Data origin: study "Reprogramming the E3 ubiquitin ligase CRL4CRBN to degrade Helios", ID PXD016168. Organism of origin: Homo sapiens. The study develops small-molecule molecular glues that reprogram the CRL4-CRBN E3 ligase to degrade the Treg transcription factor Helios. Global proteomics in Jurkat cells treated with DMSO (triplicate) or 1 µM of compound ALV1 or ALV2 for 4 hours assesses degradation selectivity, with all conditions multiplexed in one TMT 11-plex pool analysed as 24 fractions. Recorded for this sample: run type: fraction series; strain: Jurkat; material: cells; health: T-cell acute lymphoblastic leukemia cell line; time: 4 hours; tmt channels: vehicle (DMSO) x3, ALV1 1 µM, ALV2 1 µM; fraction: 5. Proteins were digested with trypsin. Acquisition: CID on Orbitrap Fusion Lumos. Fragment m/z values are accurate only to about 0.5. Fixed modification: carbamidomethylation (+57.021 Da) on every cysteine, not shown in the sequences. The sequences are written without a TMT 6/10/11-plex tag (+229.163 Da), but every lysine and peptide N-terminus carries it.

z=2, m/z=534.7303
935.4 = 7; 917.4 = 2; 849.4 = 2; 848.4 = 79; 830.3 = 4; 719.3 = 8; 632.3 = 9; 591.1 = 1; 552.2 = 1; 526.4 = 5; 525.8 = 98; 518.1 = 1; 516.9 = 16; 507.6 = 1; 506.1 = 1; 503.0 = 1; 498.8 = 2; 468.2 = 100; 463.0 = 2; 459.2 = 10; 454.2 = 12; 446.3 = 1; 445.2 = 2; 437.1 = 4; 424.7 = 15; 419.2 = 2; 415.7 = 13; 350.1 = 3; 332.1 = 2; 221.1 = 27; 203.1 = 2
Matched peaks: y2-H2O 203.1, y2 221.1, y3-H2O 332.1, y3 350.1, y4-H2O 419.2, y4 437.1, precursor-H2O(2+) 525.8, b4 632.3, b5 719.3, b6-H2O 830.3, b6 848.4, b6 M+1 849.4, b7-H2O 917.4, b7 935.4
First choice: TDADSESD, probability 99%
Modifications: only the fixed ones | Formula: C38[13C]4H66N9[15N]O22 | Calculated mass: 1067.4458 Da | Error: +0.3 ppm | Backbone bonds with an ion: 4 of 7 | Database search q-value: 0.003 | Protein match: TATA-binding protein-associated factor 2N (TAF15, Q92804) | Position in protein: 222-229 | Taxon: Homo sapiens | Measured neutral mass: 1067.446 Da